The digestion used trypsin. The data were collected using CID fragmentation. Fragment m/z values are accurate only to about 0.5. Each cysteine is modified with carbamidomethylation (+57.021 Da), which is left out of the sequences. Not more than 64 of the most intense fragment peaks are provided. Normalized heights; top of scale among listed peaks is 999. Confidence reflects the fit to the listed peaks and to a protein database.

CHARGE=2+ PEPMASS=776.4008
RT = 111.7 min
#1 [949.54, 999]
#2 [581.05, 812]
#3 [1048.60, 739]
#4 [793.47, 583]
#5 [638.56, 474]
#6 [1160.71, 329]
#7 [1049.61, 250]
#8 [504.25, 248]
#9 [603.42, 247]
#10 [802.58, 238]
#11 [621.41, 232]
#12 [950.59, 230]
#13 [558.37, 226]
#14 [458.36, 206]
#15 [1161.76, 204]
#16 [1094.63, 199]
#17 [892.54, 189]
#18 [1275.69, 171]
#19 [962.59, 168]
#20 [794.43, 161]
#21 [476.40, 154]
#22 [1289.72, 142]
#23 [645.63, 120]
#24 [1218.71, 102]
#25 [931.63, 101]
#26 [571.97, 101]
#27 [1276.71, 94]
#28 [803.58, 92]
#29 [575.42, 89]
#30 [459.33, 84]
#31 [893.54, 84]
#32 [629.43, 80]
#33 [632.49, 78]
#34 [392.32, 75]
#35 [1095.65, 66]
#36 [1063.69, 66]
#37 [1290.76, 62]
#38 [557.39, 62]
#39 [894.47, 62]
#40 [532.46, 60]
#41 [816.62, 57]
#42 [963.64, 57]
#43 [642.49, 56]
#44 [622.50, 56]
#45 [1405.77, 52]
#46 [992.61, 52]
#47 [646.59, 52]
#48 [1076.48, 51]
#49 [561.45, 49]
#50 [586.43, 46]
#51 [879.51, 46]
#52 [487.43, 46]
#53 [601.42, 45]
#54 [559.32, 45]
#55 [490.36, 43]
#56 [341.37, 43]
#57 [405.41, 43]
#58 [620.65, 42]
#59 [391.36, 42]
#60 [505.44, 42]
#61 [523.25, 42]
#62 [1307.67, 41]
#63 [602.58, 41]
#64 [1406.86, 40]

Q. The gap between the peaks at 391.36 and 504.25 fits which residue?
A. Gap of 112.89 observed, consistent with residue mass 113.08 for leucine or isoleucine (L/I).

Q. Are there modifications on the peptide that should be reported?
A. Negative.

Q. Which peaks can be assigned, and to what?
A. 458.36 y4, 621.41 y5 +Y, 793.47 y7 +GD, 892.54 y8 +V, 949.54 y9 +G, 1048.60 y10 +V, 1218.71 y12 +GI, 1289.72 y13 +A, 645.63 y13++, 391.36 b4, 504.25 b5 +I, 603.42 b6 +V, 816.62 b9 +GVG, 931.63 b10 +D, 1094.63 b11 +Y, 1405.77 b14 +PDV, 586.43 b6-NH3, 642.49 b7-H2O, 476.40 a5, 575.42 a6, 632.49 a7, 459.33 y4 isotope, 505.44 b5 isotope, 622.50 y5 isotope, 794.43 y7 isotope, 893.54 y8 isotope, 950.59 y9 isotope, 1049.61 y10 isotope, 1095.65 b11 isotope, 1290.76 y13 isotope, 1406.86 b14 isotope

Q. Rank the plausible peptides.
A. YVAGIVGVGDYPDVK
Probability: 0.90
Other contenders: nothing close

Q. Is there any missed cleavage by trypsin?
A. None.

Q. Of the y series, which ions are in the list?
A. y4, y5, y7, y8, y9, y10, y12 and y13.

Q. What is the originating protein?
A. Outer membrane protein beta-barrel domain-containing protein (Bd1542, Q6MMT1, Bdellovibrio bacteriovorus), residues 202 to 216.

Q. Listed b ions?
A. b4, b5, b6, b9, b10, b11 and b14.